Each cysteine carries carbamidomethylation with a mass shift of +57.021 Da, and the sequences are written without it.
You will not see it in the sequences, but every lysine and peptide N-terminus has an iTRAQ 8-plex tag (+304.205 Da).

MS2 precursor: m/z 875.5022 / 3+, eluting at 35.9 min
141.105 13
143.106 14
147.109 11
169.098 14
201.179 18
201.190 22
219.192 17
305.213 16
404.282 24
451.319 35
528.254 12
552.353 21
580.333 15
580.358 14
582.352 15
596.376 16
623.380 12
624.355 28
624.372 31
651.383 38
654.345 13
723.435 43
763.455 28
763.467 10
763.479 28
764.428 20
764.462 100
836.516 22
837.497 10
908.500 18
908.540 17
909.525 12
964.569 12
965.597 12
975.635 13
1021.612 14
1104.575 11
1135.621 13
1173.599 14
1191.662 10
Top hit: AGFAIPDQSPAMIIPTQMK
Confidence: 0.90
Calculated mass: 2623.4327 Da
Mass error: +19.8 ppm
Intensity explained: 40%
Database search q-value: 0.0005
Measured neutral mass: 2623.485 Da
Interpreted peaks: 764.462 b5, 651.383 b4, 451.319 y1, 624.355 y8-H2O²⁺, 552.353 a3, 908.500 y5, 305.213 intact tag, 580.333 b3, 582.352 y2, 1173.599 b9-H2O, 1021.612 y6, 623.380 a4

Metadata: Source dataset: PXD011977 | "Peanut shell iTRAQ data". The origin of the sample is Arachis hypogaea. The sample: run type: fraction series; material: shell; extract: high-pH reversed-phase peptide fraction; itraq channels: mixed treatment conditions. Protease: trypsin. Spectra from TripleTOF 5600.